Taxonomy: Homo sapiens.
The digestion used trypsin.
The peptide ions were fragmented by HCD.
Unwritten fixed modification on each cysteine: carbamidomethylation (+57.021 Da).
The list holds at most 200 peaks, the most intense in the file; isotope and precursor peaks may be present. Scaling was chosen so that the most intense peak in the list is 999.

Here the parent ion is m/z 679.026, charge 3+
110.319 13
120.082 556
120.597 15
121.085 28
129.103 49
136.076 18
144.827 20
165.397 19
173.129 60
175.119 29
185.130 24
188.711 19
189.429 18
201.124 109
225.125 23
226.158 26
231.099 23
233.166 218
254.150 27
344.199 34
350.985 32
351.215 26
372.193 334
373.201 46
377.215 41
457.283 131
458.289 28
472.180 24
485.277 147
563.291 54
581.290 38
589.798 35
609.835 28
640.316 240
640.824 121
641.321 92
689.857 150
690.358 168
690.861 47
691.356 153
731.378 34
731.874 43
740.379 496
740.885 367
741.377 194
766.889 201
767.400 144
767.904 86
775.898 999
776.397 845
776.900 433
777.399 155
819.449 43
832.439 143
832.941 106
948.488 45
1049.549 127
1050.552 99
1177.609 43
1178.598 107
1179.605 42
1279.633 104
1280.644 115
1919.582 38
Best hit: [Gln->pyro-Glu]-QLFIATVTETEKQWTTR
Confidence in the match: firm, 99%
Mods: cyclisation to pyroglutamate on the N-terminus; Share of listed intensity explained: 80%; Bond coverage: 13 of 16; From protein: Zinc-regulated GTPase metalloprotein activator 1A (ZNG1A, Q9BRT8); Protein positions: 371-387; Taxon: Homo sapiens; Precursor neutral mass: 2034.056 Da; Stretches of unproven order: Q1-L2, K12-Q13
Ions assigned:
ion	m/z
y13++	775.898
y13++ 13C	776.397
imm F	120.082
y12++	740.379
y13++ 13C2	776.900
y12++ 13C	740.885
b3	372.193
y10++	640.316
y13-H2O++	766.889
y11++ 13C	690.358
y13++ 13C3	777.399
y11++	689.857
b4	485.277
y14++	832.439
a4	457.283
y8	1049.549
y10 13C	1280.644
TV internal	201.124
y14++ 13C	832.941
y10	1279.633
y8 13C	1050.552
TV-CO internal	173.129
y4	563.291
y11++ 13C2	690.861
y7	948.488
y12-H2O++ 13C	731.874
y6	819.449
y3	377.215
y9++	589.798
y12-H2O++	731.378
a3	344.199
y1	175.119
a4 13C	458.289
imm F 13C	121.085
IA internal	185.130
TE internal	231.099
b2	225.125